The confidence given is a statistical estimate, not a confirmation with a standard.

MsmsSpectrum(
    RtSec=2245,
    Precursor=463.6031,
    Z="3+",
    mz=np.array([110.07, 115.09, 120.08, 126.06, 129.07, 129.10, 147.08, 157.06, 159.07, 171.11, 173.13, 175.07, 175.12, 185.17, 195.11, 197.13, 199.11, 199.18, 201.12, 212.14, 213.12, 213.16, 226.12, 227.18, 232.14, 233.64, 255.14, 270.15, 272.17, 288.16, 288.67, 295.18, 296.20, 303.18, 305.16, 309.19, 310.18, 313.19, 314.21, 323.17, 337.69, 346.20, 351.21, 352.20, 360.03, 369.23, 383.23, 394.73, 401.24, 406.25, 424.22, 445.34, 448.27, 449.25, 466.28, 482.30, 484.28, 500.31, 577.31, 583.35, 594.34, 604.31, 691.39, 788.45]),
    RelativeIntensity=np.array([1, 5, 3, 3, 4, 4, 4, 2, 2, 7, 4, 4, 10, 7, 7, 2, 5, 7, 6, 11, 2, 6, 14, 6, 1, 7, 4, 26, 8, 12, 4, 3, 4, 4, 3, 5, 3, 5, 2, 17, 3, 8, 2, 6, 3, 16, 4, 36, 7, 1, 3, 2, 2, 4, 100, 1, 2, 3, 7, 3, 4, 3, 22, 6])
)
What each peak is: y1 175.12; y2 272.17; y3 369.23; y4 466.28; y4++ 233.64; y5 594.34; y6 691.39; y6++ 346.20; y7 788.45; y7++ 394.73; b2 175.07; b3 288.16; b4 401.24; b5 500.31; y2-NH3 255.14; y3-NH3 352.20; y4-H2O 448.27; y4-NH3 449.25; y5-NH3 577.31; y6-NH3++ 337.69; b2-H2O 157.06; b3-H2O 270.15; b4-H2O 383.23; b5-H2O 482.30; b6-H2O 583.35; a2 147.08; internal TP-CO 171.11; internal SL-CO 173.13; internal LV-CO 185.17; internal PP 195.11; internal TP 199.11; internal LL-CO 199.18; internal SL 201.12; internal LV 213.16; internal PQ 226.12; internal LL 227.18; internal SLL-H2O 296.20; internal SLL 314.21; internal PPQ 323.17; internal TPPQ 424.22
Rank 1: SSLLVTPPQPPPR
Reliability: secure
Modified residues: none
Chemical formula: C63H105N17O18
Calculated monoisotopic mass: 1387.7823 Da
From protein: Disabled homolog 2 (DAB2, P98082)
Residues whose order the peaks leave open: none

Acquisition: The sample comes from Homo sapiens. Fragmentation mode: HCD.